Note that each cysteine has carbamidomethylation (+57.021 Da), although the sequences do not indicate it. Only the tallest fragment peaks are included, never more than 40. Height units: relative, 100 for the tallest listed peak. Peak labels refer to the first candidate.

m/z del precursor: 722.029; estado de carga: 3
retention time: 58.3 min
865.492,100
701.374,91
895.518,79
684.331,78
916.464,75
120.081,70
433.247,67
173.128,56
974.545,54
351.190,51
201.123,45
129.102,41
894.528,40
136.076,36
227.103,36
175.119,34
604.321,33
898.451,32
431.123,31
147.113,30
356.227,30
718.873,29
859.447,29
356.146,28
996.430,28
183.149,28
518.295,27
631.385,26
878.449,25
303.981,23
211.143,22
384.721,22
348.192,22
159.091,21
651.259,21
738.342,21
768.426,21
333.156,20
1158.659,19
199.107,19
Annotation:
| m/z | ion |
|---|---|
| 175.119 | y1 +R |
| 518.295 | y4 +LTE |
| 631.385 | y5 +L |
| 768.426 | y6 +H |
| 384.721 | y6^2 |
| 865.492 | y7 +P |
| 433.247 | y7^2 |
| 718.873 | y12^2 |
| 684.331 | y17^3 |
| 211.143 | b2 +IP |
| 183.149 | a2 |
| 356.146 | int PEE |
Peptide: IPEECVAEEELPHLLTER, probability 0.90
Calculated mass: 2163.0518 Da; Intensity explained: 31%; Source protein: TPA-induced transmembrane protein (TTMP, Q5BVD1); Residues: 115-132; Observed mass: 2163.065 Da
Apparently also in the isolation window: FGQAATMEGIGAIGGTPPAFNR, 3+, precursor 721.70. Ions: b3 333.156, y5 604.321, y6 701.374, y8 859.447, y9 916.464

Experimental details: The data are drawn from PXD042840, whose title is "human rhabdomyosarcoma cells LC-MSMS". The sample is from Homo sapiens. The sample: run type: blank. Protein cleavage by trypsin. MS instrument: Q Exactive HF | fragmentation: HCD.